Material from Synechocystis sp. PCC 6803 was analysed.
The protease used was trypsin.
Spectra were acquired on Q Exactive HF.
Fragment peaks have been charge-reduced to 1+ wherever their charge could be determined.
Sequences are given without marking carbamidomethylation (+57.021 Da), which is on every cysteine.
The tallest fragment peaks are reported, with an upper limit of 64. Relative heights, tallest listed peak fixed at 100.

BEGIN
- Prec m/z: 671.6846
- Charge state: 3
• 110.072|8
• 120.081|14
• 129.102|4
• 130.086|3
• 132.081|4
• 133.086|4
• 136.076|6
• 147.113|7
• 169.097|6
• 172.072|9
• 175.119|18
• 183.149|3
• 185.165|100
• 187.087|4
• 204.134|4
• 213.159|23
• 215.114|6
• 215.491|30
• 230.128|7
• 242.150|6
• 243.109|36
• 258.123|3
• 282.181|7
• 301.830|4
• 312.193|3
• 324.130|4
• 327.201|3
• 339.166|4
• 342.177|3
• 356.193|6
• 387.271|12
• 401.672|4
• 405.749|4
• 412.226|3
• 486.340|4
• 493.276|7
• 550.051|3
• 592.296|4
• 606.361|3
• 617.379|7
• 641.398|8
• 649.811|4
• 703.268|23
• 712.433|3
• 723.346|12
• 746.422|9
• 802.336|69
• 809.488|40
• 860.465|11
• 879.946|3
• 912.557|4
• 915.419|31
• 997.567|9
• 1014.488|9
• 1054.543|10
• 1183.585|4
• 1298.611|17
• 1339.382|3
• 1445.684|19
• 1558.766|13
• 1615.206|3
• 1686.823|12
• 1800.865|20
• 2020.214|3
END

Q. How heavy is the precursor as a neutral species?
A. 2012.032 Da, from (m/z − 1.00728) × 3.

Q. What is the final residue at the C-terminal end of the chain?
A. Arginine [R].

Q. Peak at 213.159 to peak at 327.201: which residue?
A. The difference is 114.042, which corresponds to asparagine (N), residue mass 114.043.

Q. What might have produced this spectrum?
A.
1) LVNGAIFDEGHNEMVLVR [0.90]

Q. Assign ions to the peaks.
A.
110.072 H immonium
120.081 F immonium
172.072 int. NG
175.119 y1
185.165 a2
213.159 b2
242.150 int. GAI
243.109 int. NGA
324.130 int. EGH
327.201 b3
342.177 int. VNGA
356.193 int. NGAI
387.271 y3
486.340 y4
592.296 y10++
617.379 y5
649.811 y11++
723.346 y12++
746.422 y6
860.465 y7
1054.543 y9
1183.585 y10
1298.611 y11
1445.684 y12
1558.766 y13
1686.823 y15
1800.865 y16

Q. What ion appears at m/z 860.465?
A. At m/z 860.465 the ion is y7, which denotes the last 7 residues (NEMVLVR), charge 1+.